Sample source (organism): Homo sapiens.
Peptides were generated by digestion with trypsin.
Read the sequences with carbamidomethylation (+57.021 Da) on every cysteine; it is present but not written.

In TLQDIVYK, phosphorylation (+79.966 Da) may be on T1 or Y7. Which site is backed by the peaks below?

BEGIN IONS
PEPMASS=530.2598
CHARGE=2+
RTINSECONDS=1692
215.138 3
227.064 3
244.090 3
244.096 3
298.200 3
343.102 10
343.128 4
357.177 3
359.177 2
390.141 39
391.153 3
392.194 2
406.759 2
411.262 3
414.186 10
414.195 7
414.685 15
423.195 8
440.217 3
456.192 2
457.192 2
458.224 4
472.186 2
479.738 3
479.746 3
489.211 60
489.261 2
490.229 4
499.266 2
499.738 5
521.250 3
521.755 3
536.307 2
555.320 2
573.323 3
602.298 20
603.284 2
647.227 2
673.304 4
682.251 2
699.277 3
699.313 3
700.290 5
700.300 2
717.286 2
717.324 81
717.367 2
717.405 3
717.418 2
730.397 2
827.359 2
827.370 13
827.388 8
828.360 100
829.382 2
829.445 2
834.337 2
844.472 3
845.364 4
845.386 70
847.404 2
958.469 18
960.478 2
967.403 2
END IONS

Assigned site Y7: TLQDIVY[+79.9663]K. The site that agrees with y3 at 489.211, y5 at 717.324 and y6 at 845.386 is Y7 and not T1.

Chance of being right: 99%
Fragment assignments: [(215.14, "b2"), (357.18, "LQD internal"), (390.14, "y2"), (414.19, "y6-H2O++"), (414.69, "y6-NH3++"), (423.20, "y6++"), (440.22, "b4-H2O"), (456.19, "IVY[+79.9663] internal"), (458.22, "b4"), (472.19, "y3-NH3"), (479.74, "y7++"), (489.21, "y3"), (521.25, "precursor-H2O++"), (521.76, "precursor-NH3++"), (602.30, "y4"), (699.31, "y5-H2O"), (700.30, "y5-NH3"), (717.32, "y5"), (827.37, "y6-H2O"), (828.36, "y6-NH3"), (845.39, "y6"), (958.47, "y7")]